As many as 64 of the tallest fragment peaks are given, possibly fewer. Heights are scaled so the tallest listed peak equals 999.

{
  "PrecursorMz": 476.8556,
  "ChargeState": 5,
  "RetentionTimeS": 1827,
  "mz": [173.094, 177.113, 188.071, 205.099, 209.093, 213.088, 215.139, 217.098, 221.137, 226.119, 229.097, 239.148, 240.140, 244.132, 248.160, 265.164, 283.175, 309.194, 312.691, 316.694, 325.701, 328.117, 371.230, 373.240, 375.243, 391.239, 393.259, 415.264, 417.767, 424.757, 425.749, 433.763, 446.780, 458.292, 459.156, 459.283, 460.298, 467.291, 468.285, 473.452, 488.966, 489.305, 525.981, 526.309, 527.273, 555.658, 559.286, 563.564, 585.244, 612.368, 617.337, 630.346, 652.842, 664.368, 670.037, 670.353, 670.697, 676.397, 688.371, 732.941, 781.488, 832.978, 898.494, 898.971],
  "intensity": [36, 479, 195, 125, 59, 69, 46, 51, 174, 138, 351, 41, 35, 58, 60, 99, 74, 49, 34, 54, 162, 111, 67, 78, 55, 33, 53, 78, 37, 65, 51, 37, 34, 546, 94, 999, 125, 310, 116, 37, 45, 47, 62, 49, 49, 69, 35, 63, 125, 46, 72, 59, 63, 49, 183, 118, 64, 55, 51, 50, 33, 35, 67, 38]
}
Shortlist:
1. [Acetyl]-SDKPDMAEIEKFDKSKLKKT - strong, 90%
Theoretical neutral mass: 2379.2356 Da | Explained intensity: 11% | Species: Homo sapiens
Matched peaks: 248.160 -> y2 +KT, 676.397 -> y11^2, 732.941 -> y12^2 +I, 488.966 -> y12^3, 832.978 -> y14^2 +AE, 555.658 -> y14^3, 898.494 -> y15^2 +M, 670.037 -> y17^3 +PD, 585.244 -> b5, 473.452 -> prec-17^5, 489.305 -> y12^3 M+1

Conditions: The biological source of the sample is Homo sapiens. Conditions of this sample: material: blood serum; clinical group: healthy; extract: endogenous peptides (below 10 kDa ultrafiltrate, C18 desalted). Digestion: none; peptides measured without protease treatment. Spectrometer: Q Exactive HF.